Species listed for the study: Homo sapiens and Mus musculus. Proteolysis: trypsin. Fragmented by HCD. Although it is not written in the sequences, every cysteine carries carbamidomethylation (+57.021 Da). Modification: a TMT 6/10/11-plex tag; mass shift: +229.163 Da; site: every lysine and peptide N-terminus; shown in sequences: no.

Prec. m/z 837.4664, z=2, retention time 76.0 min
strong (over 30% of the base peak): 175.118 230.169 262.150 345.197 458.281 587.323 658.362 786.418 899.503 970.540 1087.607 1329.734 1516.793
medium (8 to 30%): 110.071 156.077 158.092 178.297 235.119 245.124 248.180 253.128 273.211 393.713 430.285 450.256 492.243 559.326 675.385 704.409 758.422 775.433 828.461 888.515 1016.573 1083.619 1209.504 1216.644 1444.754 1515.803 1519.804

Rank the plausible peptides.
DLEAQIAIVTESR
Confidence: 99%
Other contenders: none

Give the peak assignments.
175.118 → y1
262.150 → y2
492.243 → y4
775.433 → y7
888.515 → y8
1016.573 → y9
1087.607 → y10
1216.644 → y11
1329.734 → y12
345.197 → b1
458.281 → b2
587.323 → b3
658.362 → b4
786.418 → b5
899.503 → b6
970.540 → b7
1083.619 → b8
158.092 → y1-NH3
245.124 → y2-NH3
430.285 → a2
559.326 → a3
758.422 → a5
828.461 → p-H2O²⁺
230.169 → whole tag

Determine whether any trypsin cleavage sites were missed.
Zero missed sites.

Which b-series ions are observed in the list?
b1, b2, b3, b4, b5, b6, b7 and b8.

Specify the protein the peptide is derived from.
CDP-diacylglycerol--glycerol-3-phosphate 3-phosphatidyltransferase, mitochondrial (Pgs1, Q8BHF7, Mus musculus), residues 494 to 506.

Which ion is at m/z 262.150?
m/z 262.150 corresponds to y2, i.e. the last 2 residues (SR), charge 1+.